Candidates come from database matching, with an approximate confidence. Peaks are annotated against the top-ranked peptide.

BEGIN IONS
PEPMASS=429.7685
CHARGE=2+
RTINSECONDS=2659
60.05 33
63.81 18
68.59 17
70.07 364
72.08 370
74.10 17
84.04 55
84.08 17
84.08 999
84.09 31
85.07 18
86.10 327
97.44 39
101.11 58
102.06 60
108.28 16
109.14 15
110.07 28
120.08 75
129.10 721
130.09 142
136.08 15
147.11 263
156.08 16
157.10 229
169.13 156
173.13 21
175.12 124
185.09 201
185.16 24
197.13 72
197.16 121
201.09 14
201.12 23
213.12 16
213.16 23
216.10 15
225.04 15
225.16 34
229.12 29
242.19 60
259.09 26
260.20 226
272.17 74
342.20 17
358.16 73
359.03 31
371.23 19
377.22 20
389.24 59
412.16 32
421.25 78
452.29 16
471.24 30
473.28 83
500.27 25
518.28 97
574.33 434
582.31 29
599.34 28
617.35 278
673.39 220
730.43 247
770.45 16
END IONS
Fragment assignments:
* 147.11 = y1
* 260.20 = y2
* 389.24 = y3
* 518.28 = y4
* 617.35 = y5
* 730.43 = y6
* 242.19 = b2
* 599.34 = b5
* 129.10 = y1-H2O
* 130.09 = y1-NH3
* 371.23 = y3-H2O
* 500.27 = y4-H2O
* 225.16 = b2-NH3
* 452.29 = b4-H2O
* 582.31 = b5-NH3
* 101.11 = a1
* 421.25 = prec-NH3++
* 358.16 = int VEE
* 471.24 = int IVEE
* 72.08 = imm(V)
* 84.04 = imm(E-H2O)
* 84.08 = imm(K-NH3)
* 86.10 = imm(L/I)
* 102.06 = imm(E)
Match: KIVEELK
Estimated confidence: near certain
Modifications: none
Formula: C39H71N9O12
Mass error: +0.3 ppm
Protein: Amine oxidase (4930438A08Rik, Q5SPH3)
Taxon: Mus musculus
Order taken from the database: none

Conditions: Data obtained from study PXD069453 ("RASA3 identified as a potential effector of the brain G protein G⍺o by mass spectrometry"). The sample was prepared from Mus musculus. Sample conditions: material: whole brain lysate immunoprecipitate; treatment: anti-Gαo IP, GDP; dose: 100 µM nucleotide; extract: gel plug in-gel tryptic digest. Peptides were generated by digestion with trypsin. Note that the data were acquired on Q Exactive Plus with HCD fragmentation.